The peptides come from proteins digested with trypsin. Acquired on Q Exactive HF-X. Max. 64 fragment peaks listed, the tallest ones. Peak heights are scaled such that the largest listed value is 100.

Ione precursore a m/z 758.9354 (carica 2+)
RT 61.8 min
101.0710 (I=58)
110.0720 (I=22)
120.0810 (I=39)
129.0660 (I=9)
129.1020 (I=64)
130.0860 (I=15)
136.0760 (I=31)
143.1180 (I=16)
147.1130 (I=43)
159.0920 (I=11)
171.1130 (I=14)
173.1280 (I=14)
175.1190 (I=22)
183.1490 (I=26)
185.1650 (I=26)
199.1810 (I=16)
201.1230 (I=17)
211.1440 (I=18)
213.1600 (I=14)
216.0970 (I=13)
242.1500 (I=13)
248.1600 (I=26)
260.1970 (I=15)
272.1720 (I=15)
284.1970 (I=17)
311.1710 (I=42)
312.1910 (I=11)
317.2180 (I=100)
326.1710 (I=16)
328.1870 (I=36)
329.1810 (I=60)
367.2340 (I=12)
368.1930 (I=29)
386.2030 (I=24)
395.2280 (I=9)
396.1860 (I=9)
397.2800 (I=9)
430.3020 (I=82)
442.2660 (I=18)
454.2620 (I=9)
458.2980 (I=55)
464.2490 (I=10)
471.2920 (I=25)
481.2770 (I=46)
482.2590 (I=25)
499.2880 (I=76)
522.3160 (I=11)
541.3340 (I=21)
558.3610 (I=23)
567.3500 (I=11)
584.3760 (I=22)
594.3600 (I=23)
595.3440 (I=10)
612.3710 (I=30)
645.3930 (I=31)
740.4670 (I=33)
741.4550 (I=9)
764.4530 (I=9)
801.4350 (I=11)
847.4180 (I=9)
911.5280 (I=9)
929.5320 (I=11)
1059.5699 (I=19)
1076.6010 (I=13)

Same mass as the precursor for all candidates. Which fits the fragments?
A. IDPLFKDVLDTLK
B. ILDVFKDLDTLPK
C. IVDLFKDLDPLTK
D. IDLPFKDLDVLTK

C. Match counts for b and y ions: 3 for A, 6 for B, 10 for C and 2 for D.

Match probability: 99%
Assigned peaks: y1-18 (129.10) | y4 (458.30) | y1 (147.11) | Imm-F (120.08) | b3 (328.19) | a2 (185.17) | y2 (248.16) | b9 (1059.57) | int(LDP) (326.17) | y1-17 (130.09) | b2 (213.16) | y9 (1076.60) | int(PLT) (312.19) | y7 (801.44) | y8 (929.53) | y10^2+ (595.34) | y8-18 (911.53)